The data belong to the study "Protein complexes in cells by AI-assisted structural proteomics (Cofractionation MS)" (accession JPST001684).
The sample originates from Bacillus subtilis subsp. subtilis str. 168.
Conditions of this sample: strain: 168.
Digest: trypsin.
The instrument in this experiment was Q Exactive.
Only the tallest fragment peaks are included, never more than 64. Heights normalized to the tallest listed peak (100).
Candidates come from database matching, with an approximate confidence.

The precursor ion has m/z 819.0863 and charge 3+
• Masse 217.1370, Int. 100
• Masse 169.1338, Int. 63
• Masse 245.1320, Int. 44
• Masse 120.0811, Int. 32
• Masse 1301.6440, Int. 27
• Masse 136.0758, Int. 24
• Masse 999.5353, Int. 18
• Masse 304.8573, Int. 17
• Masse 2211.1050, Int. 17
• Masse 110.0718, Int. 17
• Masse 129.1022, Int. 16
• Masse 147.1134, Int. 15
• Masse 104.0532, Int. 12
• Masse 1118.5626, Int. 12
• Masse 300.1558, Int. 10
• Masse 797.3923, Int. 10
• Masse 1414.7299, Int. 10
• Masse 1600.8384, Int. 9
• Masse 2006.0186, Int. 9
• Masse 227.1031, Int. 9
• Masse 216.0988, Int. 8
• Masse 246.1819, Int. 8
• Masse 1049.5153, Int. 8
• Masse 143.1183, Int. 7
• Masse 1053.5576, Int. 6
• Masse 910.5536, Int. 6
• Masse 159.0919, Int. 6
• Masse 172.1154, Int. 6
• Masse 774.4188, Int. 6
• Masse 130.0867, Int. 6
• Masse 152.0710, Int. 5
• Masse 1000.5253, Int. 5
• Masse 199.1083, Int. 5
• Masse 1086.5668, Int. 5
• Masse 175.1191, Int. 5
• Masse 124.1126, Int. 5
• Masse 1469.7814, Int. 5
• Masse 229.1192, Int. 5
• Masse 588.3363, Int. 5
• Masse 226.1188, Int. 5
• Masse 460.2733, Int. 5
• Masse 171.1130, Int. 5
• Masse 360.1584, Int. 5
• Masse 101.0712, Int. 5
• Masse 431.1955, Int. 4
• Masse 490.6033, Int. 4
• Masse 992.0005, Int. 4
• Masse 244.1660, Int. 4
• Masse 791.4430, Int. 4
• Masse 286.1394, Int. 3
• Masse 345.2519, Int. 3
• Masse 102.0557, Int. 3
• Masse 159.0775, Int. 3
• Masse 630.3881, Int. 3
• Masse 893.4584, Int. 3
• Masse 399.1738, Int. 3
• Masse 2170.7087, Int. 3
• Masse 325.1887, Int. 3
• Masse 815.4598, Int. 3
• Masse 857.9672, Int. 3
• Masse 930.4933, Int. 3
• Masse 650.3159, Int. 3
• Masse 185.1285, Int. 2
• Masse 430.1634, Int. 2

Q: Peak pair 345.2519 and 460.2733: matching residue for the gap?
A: The spacing of 115.0214 matches aspartate (D), whose residue mass is 115.0269.

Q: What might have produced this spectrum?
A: IMLDAVFNHIGSASPQWQDVVK, probability 99%

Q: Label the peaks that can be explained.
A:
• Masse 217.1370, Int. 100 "a2"
• Masse 169.1338, Int. 63 "none"
• Masse 245.1320, Int. 44 "b2"
• Masse 120.0811, Int. 32 "immonium F"
• Masse 1301.6440, Int. 27 "y12"
• Masse 136.0758, Int. 24 "none"
• Masse 999.5353, Int. 18 "y8"
• Masse 304.8573, Int. 17 "none"
• Masse 2211.1050, Int. 17 "y20"
• Masse 110.0718, Int. 17 "immonium H"
• Masse 129.1022, Int. 16 "y1-H2O"
• Masse 147.1134, Int. 15 "y1"
• Masse 104.0532, Int. 12 "immonium M"
• Masse 1118.5626, Int. 12 "none"
• Masse 300.1558, Int. 10 "internal LDA"
• Masse 797.3923, Int. 10 "none"
• Masse 1414.7299, Int. 10 "y13"
• Masse 1600.8384, Int. 9 "none"
• Masse 2006.0186, Int. 9 "none"
• Masse 227.1031, Int. 9 "none"
• Masse 216.0988, Int. 8 "internal GSA"
• Masse 246.1819, Int. 8 "y2"
• Masse 1049.5153, Int. 8 "y19++"
• Masse 143.1183, Int. 7 "internal AV-CO"
• Masse 1053.5576, Int. 6 "none"
• Masse 910.5536, Int. 6 "none"
• Masse 159.0919, Int. 6 "immonium W"
• Masse 172.1154, Int. 6 "none"
• Masse 774.4188, Int. 6 "y6"
• Masse 130.0867, Int. 6 "y1-NH3"
• Masse 152.0710, Int. 5 "none"
• Masse 1000.5253, Int. 5 "none"
• Masse 199.1083, Int. 5 "none"
• Masse 1086.5668, Int. 5 "y9"
• Masse 175.1191, Int. 5 "none"
• Masse 124.1126, Int. 5 "none"
• Masse 1469.7814, Int. 5 "none"
• Masse 229.1192, Int. 5 "internal LD"
• Masse 588.3363, Int. 5 "y5"
• Masse 226.1188, Int. 5 "internal PQ"
• Masse 460.2733, Int. 5 "y4"
• Masse 171.1130, Int. 5 "internal AV"
• Masse 360.1584, Int. 5 "internal MLD"
• Masse 101.0712, Int. 5 "immonium Q"
• Masse 431.1955, Int. 4 "internal MLDA"
• Masse 490.6033, Int. 4 "none"
• Masse 992.0005, Int. 4 "y18++"
• Masse 244.1660, Int. 4 "none"
• Masse 791.4430, Int. 4 "none"
• Masse 286.1394, Int. 3 "internal DAV"
• Masse 345.2519, Int. 3 "y3"
• Masse 102.0557, Int. 3 "none"
• Masse 159.0775, Int. 3 "internal SA"
• Masse 630.3881, Int. 3 "none"
• Masse 893.4584, Int. 3 "none"
• Masse 399.1738, Int. 3 "none"
• Masse 2170.7087, Int. 3 "none"
• Masse 325.1887, Int. 3 "none"
• Masse 815.4598, Int. 3 "none"
• Masse 857.9672, Int. 3 "none"
• Masse 930.4933, Int. 3 "none"
• Masse 650.3159, Int. 3 "none"
• Masse 185.1285, Int. 2 "none"
• Masse 430.1634, Int. 2 "none"

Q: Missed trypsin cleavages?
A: None were missed.

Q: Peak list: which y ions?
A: y1, y2, y3, y4, y5, y6, y8, y9, y12, y13, y18, y19 and y20.

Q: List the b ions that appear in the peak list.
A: b2.

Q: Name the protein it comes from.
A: Intracellular maltogenic amylase (bbmA, O06988), residues 241 to 262; the same sequence is also encoded elsewhere (other genes: 1).